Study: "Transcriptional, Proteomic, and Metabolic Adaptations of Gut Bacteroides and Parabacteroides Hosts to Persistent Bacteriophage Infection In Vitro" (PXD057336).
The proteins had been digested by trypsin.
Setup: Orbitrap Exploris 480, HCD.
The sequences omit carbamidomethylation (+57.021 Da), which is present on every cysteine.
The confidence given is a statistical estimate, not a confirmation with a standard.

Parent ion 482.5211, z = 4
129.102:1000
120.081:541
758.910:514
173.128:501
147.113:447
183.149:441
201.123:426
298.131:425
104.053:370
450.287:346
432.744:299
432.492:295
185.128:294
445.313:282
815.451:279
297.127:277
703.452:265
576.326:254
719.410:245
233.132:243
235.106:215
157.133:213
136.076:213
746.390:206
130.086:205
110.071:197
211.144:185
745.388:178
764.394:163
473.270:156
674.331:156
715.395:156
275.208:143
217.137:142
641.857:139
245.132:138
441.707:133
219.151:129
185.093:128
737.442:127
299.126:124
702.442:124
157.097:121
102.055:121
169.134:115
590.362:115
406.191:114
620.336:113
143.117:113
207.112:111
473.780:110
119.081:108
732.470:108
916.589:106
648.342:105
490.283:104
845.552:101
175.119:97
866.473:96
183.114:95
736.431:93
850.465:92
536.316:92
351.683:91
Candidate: ISPLSFNDHALSSIGIKK (99%)
Calculated monoisotopic mass: 1926.0575 Da; Mass error: -1.1 ppm; Share of listed intensity explained: 46%; Bond coverage: 10 of 17; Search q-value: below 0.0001; Precursor neutral mass: 1926.055 Da
Peak annotations:
129.102:1000 [y1-18]
120.081:541 [imm F]
758.910:514 [y14^2+]
173.128:501 [a2]
147.113:447 [y1]
183.149:441 [?]
201.123:426 [b2]
298.131:425 [?]
104.053:370 [?]
450.287:346 [y9-17^2+]
432.744:299 [y16^4+ 13C]
432.492:295 [y16^4+]
185.128:294 [?]
445.313:282 [y4]
815.451:279 [y15^2+]
297.127:277 [?]
703.452:265 [?]
576.326:254 [y16^3+]
719.410:245 [?]
233.132:243 [?]
235.106:215 [?]
157.133:213 [?]
136.076:213 [?]
746.390:206 [?]
130.086:205 [y1-17]
110.071:197 [imm H]
211.144:185 [?]
745.388:178 [?]
764.394:163 [?]
473.270:156 [?]
674.331:156 [?]
715.395:156 [y13^2+]
275.208:143 [y2]
217.137:142 [?]
641.857:139 [y12^2+]
245.132:138 [?]
441.707:133 [?]
219.151:129 [?]
185.093:128 [?]
737.442:127 [?]
299.126:124 [?]
702.442:124 [?]
157.097:121 [?]
102.055:121 [?]
169.134:115 [?]
590.362:115 [?]
406.191:114 [?]
620.336:113 [?]
143.117:113 [?]
207.112:111 [?]
473.780:110 [?]
119.081:108 [?]
732.470:108 [?]
916.589:106 [y9]
648.342:105 [?]
490.283:104 [?]
845.552:101 [y8]
175.119:97 [?]
866.473:96 [?]
183.114:95 [b2-18]
736.431:93 [?]
850.465:92 [?]
536.316:92 [?]
351.683:91 [?]